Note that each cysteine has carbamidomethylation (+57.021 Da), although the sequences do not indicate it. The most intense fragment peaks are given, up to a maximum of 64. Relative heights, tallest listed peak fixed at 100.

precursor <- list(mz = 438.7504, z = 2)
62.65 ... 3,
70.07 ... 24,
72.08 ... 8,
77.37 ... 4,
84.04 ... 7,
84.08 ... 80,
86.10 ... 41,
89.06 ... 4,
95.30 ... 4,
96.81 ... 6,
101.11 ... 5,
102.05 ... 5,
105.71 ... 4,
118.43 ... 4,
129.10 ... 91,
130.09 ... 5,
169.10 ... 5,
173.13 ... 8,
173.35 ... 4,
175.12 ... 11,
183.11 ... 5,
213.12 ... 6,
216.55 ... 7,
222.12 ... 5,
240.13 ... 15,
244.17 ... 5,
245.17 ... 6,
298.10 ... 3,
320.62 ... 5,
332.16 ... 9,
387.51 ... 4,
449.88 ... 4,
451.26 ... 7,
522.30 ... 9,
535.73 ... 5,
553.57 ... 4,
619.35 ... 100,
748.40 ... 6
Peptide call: KEPAYIR
Confidence: 99%
Lower-ranked matches: nothing close
Calculated mass: 875.4865 Da
Matched intensity: 62%
Backbone bonds with an ion: 5 of 6
Protein: Unconventional myosin-Ic (Myo1c, Q63355)
Position in protein: 599-605
Protein's organism: Rattus norvegicus
Termini: one end was not made by the enzyme
What each peak is: imm P at 70.07, imm E-H2O at 84.04, imm K-NH3 at 84.08, imm L/I at 86.10, a1 at 101.11, imm E at 102.05, internal-PA at 169.10, y1 at 175.12, b2-H2O at 240.13, internal-PAY at 332.16, y3 at 451.26, y4 at 522.30, y5 at 619.35, y6 at 748.40

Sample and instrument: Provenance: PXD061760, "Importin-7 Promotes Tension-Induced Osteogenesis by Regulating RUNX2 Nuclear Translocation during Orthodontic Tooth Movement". This one is from Rattus norvegicus. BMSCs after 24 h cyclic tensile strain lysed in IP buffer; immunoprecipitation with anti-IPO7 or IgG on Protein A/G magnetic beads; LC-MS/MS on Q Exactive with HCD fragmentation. Sample conditions: material: bone marrow mesenchymal stem cells (lysate); pull-down: anti-IPO7 antibody; extract: immunoprecipitate. Digestion was done with trypsin. The mass spectrometer was Q Exactive. Charge deconvolution was applied to those fragments whose charge was readable.